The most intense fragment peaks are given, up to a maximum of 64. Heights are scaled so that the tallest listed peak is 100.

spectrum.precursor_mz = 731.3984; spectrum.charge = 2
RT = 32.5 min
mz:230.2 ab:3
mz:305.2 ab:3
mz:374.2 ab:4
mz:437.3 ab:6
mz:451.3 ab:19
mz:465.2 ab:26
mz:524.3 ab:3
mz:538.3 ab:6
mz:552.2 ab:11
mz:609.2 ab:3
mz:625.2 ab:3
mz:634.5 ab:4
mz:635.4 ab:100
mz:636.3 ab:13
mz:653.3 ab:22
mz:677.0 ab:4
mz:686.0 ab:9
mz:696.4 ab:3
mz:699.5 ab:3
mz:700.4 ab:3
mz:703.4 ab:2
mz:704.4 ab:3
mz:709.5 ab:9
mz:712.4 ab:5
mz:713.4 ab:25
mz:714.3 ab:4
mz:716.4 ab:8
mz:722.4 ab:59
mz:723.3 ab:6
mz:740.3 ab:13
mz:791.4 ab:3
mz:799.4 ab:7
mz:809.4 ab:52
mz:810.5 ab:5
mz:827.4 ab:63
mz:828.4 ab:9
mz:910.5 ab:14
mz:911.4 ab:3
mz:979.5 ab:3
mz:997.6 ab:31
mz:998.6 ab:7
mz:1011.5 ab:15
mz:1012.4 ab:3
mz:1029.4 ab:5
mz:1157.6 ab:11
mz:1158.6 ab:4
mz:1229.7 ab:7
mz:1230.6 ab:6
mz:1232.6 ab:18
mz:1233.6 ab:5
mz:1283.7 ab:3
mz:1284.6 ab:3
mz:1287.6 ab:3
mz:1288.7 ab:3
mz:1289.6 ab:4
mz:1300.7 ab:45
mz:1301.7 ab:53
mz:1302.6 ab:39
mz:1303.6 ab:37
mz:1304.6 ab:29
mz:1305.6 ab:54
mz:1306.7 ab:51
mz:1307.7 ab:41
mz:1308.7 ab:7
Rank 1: [TMTpro]-C[Carbamidomethyl]STSSPSK[TMTpro]
Chance of being right: 99%
Alternatives: none
Chemical formula: C48[13C]14H106N12[15N]4O21S; Calculated monoisotopic mass: 1460.7790 Da; Share of listed intensity explained: 43%; Order not shown by the fragments: none
Fragment matches:
mz:230.2 ab:3 unassigned
mz:305.2 ab:3 unassigned
mz:374.2 ab:4 unassigned
mz:437.3 ab:6 a_1
mz:451.3 ab:19 y_1
mz:465.2 ab:26 b_1
mz:524.3 ab:3 a_2
mz:538.3 ab:6 y_2
mz:552.2 ab:11 b_2
mz:609.2 ab:3 unassigned
mz:625.2 ab:3 a_3
mz:634.5 ab:4 unassigned
mz:635.4 ab:100 y_3
mz:636.3 ab:13 y_3 iso1
mz:653.3 ab:22 b_3
mz:677.0 ab:4 unassigned
mz:686.0 ab:9 unassigned
mz:696.4 ab:3 unassigned
mz:699.5 ab:3 unassigned
mz:700.4 ab:3 unassigned
mz:703.4 ab:2 unassigned
mz:704.4 ab:3 y_4-H2O
mz:709.5 ab:9 unassigned
mz:712.4 ab:5 a_4
mz:713.4 ab:25 unassigned
mz:714.3 ab:4 unassigned
mz:716.4 ab:8 unassigned
mz:722.4 ab:59 unassigned
mz:723.3 ab:6 unassigned
mz:740.3 ab:13 b_4
mz:791.4 ab:3 y_5-H2O
mz:799.4 ab:7 a_5
mz:809.4 ab:52 y_5
mz:810.5 ab:5 y_5 iso1
mz:827.4 ab:63 b_5
mz:828.4 ab:9 b_5 iso1
mz:910.5 ab:14 y_6
mz:911.4 ab:3 y_6 iso1
mz:979.5 ab:3 y_7-H2O
mz:997.6 ab:31 y_7
mz:998.6 ab:7 y_7 iso1
mz:1011.5 ab:15 b_7
mz:1012.4 ab:3 b_7 iso1
mz:1029.4 ab:5 unassigned
mz:1157.6 ab:11 unassigned
mz:1158.6 ab:4 unassigned
mz:1229.7 ab:7 unassigned
mz:1230.6 ab:6 unassigned
mz:1232.6 ab:18 unassigned
mz:1233.6 ab:5 unassigned
mz:1283.7 ab:3 unassigned
mz:1284.6 ab:3 unassigned
mz:1287.6 ab:3 unassigned
mz:1288.7 ab:3 unassigned
mz:1289.6 ab:4 unassigned
mz:1300.7 ab:45 unassigned
mz:1301.7 ab:53 unassigned
mz:1302.6 ab:39 unassigned
mz:1303.6 ab:37 unassigned
mz:1304.6 ab:29 unassigned
mz:1305.6 ab:54 unassigned
mz:1306.7 ab:51 unassigned
mz:1307.7 ab:41 unassigned
mz:1308.7 ab:7 unassigned

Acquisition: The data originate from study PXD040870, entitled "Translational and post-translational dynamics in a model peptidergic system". Organism of origin: Rattus norvegicus. Proteins were digested with trypsin. The measurements used Orbitrap Fusion Lumos as the mass spectrometer and CID for fragmentation. Fragment m/z values are accurate only to about 0.5.